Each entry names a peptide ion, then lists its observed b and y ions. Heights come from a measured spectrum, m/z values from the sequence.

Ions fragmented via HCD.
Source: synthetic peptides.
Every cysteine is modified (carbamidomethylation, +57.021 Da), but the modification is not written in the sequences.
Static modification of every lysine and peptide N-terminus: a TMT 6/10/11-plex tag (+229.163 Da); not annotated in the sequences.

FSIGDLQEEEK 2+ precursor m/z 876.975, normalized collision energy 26
-----
749.403 (100.0) = b5
1004.546 (80.0) = y6
376.276 (40.0) = y1
377.239 (40.0) = b1
577.355 (40.0) = b3
634.376 (40.0) = b4
1176.595 (40.0) = y8
464.271 (20.0) = b2
505.318 (20.0) = y2
1119.588 (20.0) = b8
1376.711 (20.0) = y10
1377.674 (20.0) = b10
-----

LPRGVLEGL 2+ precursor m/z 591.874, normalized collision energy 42
-----
343.254 (100.0) = b1
840.494 (60.0) = y8
497.816 (55.0) = b7²⁺
189.123 (45.0) = y2
132.102 (44.0) = y1
376.753 (18.0) = b5²⁺
433.295 (18.0) = b6²⁺
327.218 (17.0) = b4²⁺
526.327 (16.0) = b8²⁺
318.166 (7.0) = y3
752.498 (6.0) = b5
994.625 (5.0) = b7
596.408 (4.0) = b3
865.582 (4.0) = b6
743.441 (3.0) = y7
431.250 (2.0) = y4
653.430 (2.0) = b4
1051.646 (2.0) = b8
587.340 (1.0) = y6
-----

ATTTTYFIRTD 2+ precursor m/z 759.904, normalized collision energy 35
-----
642.861 (100.0) = b9²⁺
301.207 (81.0) = b1
868.461 (80.0) = b6
705.398 (65.0) = b5
1015.530 (59.0) = b7
1016.505 (40.0) = y8
1218.600 (39.0) = y10
693.385 (31.0) = b10²⁺
402.255 (28.0) = b2
1117.552 (26.0) = y9
235.092 (24.0) = y2
1128.614 (24.0) = b8
604.350 (20.0) = b4
391.194 (17.0) = y3
814.409 (16.0) = y6
915.457 (15.0) = y7
503.303 (14.0) = b3
651.346 (10.0) = y5
504.278 (8.0) = y4
-----

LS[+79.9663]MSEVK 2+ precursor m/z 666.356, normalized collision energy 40
-----
376.276 (100.0) = y1
343.254 (73.0) = b1
475.344 (53.0) = y2
691.419 (30.0) = y4
822.459 (25.0) = y5
604.387 (19.0) = y3
510.253 (5.0) = b2
-----

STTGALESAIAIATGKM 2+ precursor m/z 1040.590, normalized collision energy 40
-----
647.356 (100.0) = b5
576.319 (57.0) = b4
736.422 (56.0) = y5
889.483 (52.0) = b7
665.385 (51.0) = y4
760.440 (51.0) = b6
564.338 (49.0) = y3
317.202 (46.0) = b1
1047.552 (45.0) = b9
976.515 (43.0) = b8
418.250 (31.0) = b2
519.298 (31.0) = b3
920.544 (29.0) = y7
1160.636 (25.0) = b10
849.507 (24.0) = y6
1231.673 (22.0) = b11
507.316 (21.0) = y2
1033.628 (12.0) = y8
1344.757 (8.0) = b12
1191.697 (7.0) = y10
1104.665 (6.0) = y9
1320.740 (4.0) = y11
966.064 (3.0) = b16²⁺
1433.823 (3.0) = y12
-----

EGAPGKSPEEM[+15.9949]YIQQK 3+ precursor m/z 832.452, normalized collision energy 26
-----
487.271 (100.0) = b3
656.369 (86.0) = b9²⁺
720.890 (85.0) = b10²⁺
543.321 (84.0) = b7²⁺
1005.043 (81.0) = y13²⁺
632.393 (79.0) = y3
932.482 (60.0) = b13²⁺
376.276 (51.0) = y1
794.408 (50.0) = b11²⁺
875.940 (49.0) = b12²⁺
504.334 (46.0) = y2
359.213 (44.0) = b1
499.805 (42.0) = b6²⁺
745.477 (38.0) = y4
1069.072 (35.0) = y15²⁺
996.511 (33.0) = b14²⁺
908.540 (26.0) = y5
705.860 (18.0) = y9²⁺
1060.540 (18.0) = b15²⁺
416.234 (14.0) = b2
1055.576 (13.0) = y6
1410.714 (13.0) = y9
998.604 (7.0) = b6
749.376 (6.0) = y10²⁺
928.005 (4.0) = y11²⁺
956.516 (4.0) = y12²⁺
1497.746 (4.0) = y10
316.700 (3.0) = y3²⁺
-----

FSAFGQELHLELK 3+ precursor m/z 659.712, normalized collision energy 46
-----
535.308 (100.0) = b3
376.276 (78.0) = y1
618.402 (71.0) = y3
682.376 (63.0) = b4
996.499 (61.0) = b7
489.360 (58.0) = y2
731.486 (53.0) = y4
867.456 (51.0) = b6
464.271 (42.0) = b2
739.398 (41.0) = b5
377.239 (25.0) = b1
1109.583 (11.0) = b8
757.432 (8.0) = y11²⁺
434.776 (7.0) = y5²⁺
981.629 (3.0) = y6
623.825 (2.0) = b9²⁺
-----

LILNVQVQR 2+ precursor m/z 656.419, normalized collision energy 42
-----
175.119 (100.0) = y1
683.465 (92.0) = b4
343.254 (89.0) = b1
456.338 (59.0) = b2
569.422 (40.0) = b3
969.584 (37.0) = y8
782.534 (31.0) = b5
856.500 (31.0) = y7
910.592 (21.0) = b6
743.416 (17.0) = y6
303.178 (13.0) = y2
402.246 (11.0) = y3
530.305 (10.0) = y4
629.373 (9.0) = y5
-----

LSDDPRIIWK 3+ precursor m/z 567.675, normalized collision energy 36
-----
521.342 (100.0) = y6²⁺
660.340 (52.0) = b4
545.313 (6.0) = b3
562.355 (6.0) = y2
376.276 (4.0) = y1
788.523 (4.0) = y4
343.254 (3.0) = b1
675.439 (3.0) = y3
430.286 (1.0) = b2
-----

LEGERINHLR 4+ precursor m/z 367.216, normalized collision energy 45
-----
175.119 (100.0) = y1
288.203 (65.0) = y2
343.254 (47.0) = b1
472.297 (20.0) = b2
529.318 (13.0) = b3
539.305 (11.0) = y4
658.361 (11.0) = b4
213.135 (9.0) = y3²⁺
407.735 (9.0) = b5²⁺
425.262 (8.0) = y3
652.389 (4.0) = y5
521.298 (2.0) = b7²⁺
-----

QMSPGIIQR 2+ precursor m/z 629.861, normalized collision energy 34
-----
175.119 (100.0) = y1
358.229 (80.0) = b1
576.301 (62.0) = b3
843.460 (60.0) = b6
901.492 (45.0) = y8
489.269 (43.0) = b2
730.376 (43.0) = b5
683.420 (41.0) = y6
770.452 (30.0) = y7
956.544 (30.0) = b7
1084.602 (18.0) = b8
303.178 (12.0) = y2
416.262 (8.0) = y3
586.367 (4.0) = y5
529.346 (2.0) = y4
-----

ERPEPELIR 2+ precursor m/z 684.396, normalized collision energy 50
-----
175.119 (100.0) = y1
627.382 (25.0) = y5
359.213 (20.0) = b1
484.256 (15.0) = b6²⁺
401.287 (13.0) = y3
967.505 (11.0) = b6
371.208 (10.0) = b4²⁺
515.314 (9.0) = b2
853.478 (9.0) = y7
741.409 (7.0) = b4
288.203 (6.0) = y2
419.735 (6.0) = b5²⁺
-----